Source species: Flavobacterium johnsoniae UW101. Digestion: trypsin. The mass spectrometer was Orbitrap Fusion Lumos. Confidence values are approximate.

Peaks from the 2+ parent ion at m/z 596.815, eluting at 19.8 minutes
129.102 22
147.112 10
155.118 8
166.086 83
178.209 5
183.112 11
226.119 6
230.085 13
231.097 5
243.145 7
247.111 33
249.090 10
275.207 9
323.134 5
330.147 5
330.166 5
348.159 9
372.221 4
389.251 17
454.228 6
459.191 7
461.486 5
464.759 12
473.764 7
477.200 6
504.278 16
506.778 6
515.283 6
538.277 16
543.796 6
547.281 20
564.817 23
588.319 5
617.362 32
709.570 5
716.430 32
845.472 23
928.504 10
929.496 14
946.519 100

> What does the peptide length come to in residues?
Residues: 10.

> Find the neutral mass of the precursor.
With 1.00728 as the proton mass, (m/z − 1.00728) × 2 = 1191.615 Da.

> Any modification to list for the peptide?
Yes; oxidation on M2.

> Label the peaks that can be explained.
147.112,y1 +K
275.207,y2 +K
389.251,y3 +N
504.278,y4 +D
617.362,y5 +L
716.430,y6 +V
845.472,y7 +E
946.519,y8 +T
473.764,y8 2+
547.281,y9 2+ +M(ox)
247.111,b2 +VM(ox)
348.159,b3 +T
477.200,b4 +E
129.102,y1-H2O
372.221,y3-NH3
928.504,y8-H2O
929.496,y8-NH3
464.759,y8-H2O 2+
515.283,y9-CH4SO 2+
538.277,y9-H2O 2+
183.112,b2-CH4SO
330.147,b3-H2O
459.191,b4-H2O
564.817,prec-CH4SO 2+
231.097,TE internal
243.145,NK internal
249.090,M(ox)T internal
330.166,TEV internal

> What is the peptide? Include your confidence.
VM(ox)TEVLDNKK - very strong, 99%

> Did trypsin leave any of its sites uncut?
The enzyme failed to cut after K9, giving a count of 1.

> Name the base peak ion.
m/z 946.519 is due to y8, that is, the last 8 residues (TEVLDNKK), charge 1+.